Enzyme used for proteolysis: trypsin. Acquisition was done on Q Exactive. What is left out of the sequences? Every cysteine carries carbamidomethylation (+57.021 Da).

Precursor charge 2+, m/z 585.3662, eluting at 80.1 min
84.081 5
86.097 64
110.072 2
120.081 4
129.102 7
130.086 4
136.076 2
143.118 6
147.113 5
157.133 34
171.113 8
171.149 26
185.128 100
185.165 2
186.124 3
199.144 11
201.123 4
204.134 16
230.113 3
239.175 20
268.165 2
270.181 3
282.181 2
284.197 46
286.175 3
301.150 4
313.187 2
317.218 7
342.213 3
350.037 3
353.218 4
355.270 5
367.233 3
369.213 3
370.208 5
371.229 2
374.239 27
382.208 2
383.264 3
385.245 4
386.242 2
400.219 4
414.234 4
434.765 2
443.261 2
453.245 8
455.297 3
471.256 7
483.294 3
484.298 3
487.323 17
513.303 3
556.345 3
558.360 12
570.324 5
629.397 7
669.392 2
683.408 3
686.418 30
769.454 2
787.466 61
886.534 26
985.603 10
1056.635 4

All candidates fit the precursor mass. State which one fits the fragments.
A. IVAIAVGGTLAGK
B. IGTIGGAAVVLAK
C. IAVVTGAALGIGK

IAVVTGAALGIGK, labeled C.

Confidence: 99%
Peak annotations:
| m/z | ion |
|---|---|
| 84.081 | immonium K-NH3 |
| 86.097 | immonium L/I |
| 129.102 | y1-H2O |
| 130.086 | y1-NH3 |
| 143.118 | int AV-CO |
| 147.113 | y1 |
| 157.133 | a2 |
| 171.113 | int AV |
| 171.149 | int VV-CO |
| 185.128 | b2 |
| 186.124 | y2-H2O |
| 199.144 | int VV |
| 201.123 | int VT |
| 204.134 | y2 |
| 230.113 | int TGA |
| 270.181 | int AVV |
| 284.197 | b3 |
| 301.150 | int TGAA |
| 313.187 | int GAAL |
| 317.218 | y3 |
| 355.270 | a4 |
| 371.229 | int AVVT |
| 374.239 | y4 |
| 383.264 | b4 |
| 434.765 | y10-H2O 2+ |
| 484.298 | y11-H2O 2+ |
| 487.323 | y5 |
| 558.360 | y6 |
| 629.397 | y7 |
| 669.392 | y8-NH3 |
| 683.408 | b8 |
| 686.418 | y8 |
| 769.454 | y9-H2O |
| 787.466 | y9 |
| 886.534 | y10 |
| 985.603 | y11 |
| 1056.635 | y12 |